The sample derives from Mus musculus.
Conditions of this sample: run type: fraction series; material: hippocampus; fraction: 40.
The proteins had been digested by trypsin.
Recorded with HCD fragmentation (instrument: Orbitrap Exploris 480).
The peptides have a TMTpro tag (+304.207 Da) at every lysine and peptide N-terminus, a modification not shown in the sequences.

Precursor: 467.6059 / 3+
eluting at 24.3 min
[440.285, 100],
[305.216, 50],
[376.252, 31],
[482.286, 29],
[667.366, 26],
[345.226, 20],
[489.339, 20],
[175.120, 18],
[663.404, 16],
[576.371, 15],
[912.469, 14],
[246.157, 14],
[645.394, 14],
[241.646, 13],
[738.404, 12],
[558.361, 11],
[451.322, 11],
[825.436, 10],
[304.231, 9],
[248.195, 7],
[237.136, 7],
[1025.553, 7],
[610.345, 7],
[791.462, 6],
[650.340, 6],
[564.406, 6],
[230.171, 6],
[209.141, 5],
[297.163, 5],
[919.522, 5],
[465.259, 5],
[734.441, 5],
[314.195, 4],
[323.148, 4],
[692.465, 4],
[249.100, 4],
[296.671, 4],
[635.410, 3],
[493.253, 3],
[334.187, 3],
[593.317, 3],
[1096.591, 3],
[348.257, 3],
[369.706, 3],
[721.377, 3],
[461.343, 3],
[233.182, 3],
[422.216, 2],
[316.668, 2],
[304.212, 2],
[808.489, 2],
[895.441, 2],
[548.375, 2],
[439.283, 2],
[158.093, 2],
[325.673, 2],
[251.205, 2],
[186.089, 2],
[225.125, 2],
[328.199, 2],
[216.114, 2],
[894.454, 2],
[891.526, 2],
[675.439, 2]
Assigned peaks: y1 (175.120) | y2 (246.157) | y3 (345.226) | y4 (482.286) | y4(2+) (241.646) | y5 (610.345) | y6 (667.366) | y6(2+) (334.187) | y7 (738.404) | y7(2+) (369.706) | y8 (825.436) | y9 (912.469) | y10 (1025.553) | b1 (376.252) | b2 (489.339) | b3 (576.371) | b4 (663.404) | b5 (734.441) | b6 (791.462) | b7 (919.522) | y1-NH3 (158.093) | y3-NH3 (328.199) | y4-NH3 (465.259) | y5-NH3 (593.317) | y5-NH3(2+) (297.163) | y6-NH3 (650.340) | y6-NH3(2+) (325.673) | y7-NH3 (721.377) | y9-H2O (894.454) | y9-NH3 (895.441) | b3-H2O (558.361) | b4-H2O (645.394) | a1 (348.257) | a2 (461.343) | a3 (548.375) | a4 (635.410) | a7 (891.526) | int GQ (186.089) | int HV-CO (209.141) | int HV (237.136) | int GQH (323.148) | int GQHV (422.216) | cleaved tag (305.216)
Peptide: ALSSAGQHVAR 0.99
Mods: only the fixed ones | Calculated monoisotopic mass: 1399.7857 Da | Error: +7.3 ppm | Intensity explained: 70% | Backbone bonds with an ion: 10 of 10 | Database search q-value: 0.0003 | Residues whose order the peaks leave open: none